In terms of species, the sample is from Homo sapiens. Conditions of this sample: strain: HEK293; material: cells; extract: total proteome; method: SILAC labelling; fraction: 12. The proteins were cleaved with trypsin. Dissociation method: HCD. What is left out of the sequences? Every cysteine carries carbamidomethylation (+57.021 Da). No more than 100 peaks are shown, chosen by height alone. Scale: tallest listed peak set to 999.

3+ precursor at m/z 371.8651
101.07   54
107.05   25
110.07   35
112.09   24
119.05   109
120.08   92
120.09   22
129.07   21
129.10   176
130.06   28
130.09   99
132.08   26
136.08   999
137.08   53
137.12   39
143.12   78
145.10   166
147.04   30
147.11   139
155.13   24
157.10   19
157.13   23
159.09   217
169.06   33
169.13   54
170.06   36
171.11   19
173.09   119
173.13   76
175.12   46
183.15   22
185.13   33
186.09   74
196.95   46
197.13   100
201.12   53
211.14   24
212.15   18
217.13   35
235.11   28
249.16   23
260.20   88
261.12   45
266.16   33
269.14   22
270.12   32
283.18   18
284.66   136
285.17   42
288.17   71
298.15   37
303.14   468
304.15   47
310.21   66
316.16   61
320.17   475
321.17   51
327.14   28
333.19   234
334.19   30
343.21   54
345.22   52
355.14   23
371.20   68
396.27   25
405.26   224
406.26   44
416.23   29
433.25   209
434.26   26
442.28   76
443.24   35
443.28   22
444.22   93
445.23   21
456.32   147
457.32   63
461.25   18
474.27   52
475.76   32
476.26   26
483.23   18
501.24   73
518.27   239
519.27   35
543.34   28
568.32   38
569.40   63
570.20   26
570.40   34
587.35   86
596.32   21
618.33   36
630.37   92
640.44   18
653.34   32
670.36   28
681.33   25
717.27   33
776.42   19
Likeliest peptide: YRLYGQWK
P(correct): 99%
Modifications: none | Elemental formula: C54H76N14O12 | Calculated mass: 1112.5767 Da | Precursor error: -2.9 ppm | Matched intensity: 59% | Backbone bonds with an ion: 7 of 7 | Protein: THO complex subunit 2 (THOC2, Q8NI27) | Position in protein: 521-528 | Species: Homo sapiens | Precursor neutral mass: 1112.573 Da | Residues whose order the peaks leave open: none
Explained peaks:
immonium Q 101.07
immonium R-17 112.09
y1-18 129.10
y1-17 130.09
immonium Y 136.08
immonium Y 13C 137.08
y1 147.11
immonium W 159.09
int. GQ 186.09
b3^2 217.13
b2-17 303.14
b2-17 13C 304.15
y2-17 316.16
b2 320.17
b2 13C 321.17
y2 333.19
y2 13C 334.19
a3 405.26
a3 13C 406.26
b3-17 416.23
b3 433.25
b3 13C 434.26
y3-18 443.24
y3-17 444.22
y3-17 13C 445.23
y3 461.25
y7^2 475.76
y7^2 13C 476.26
y4-17 501.24
y4 518.27
y4 13C 519.27
a4 568.32
b4 596.32
b5 653.34
y5 681.33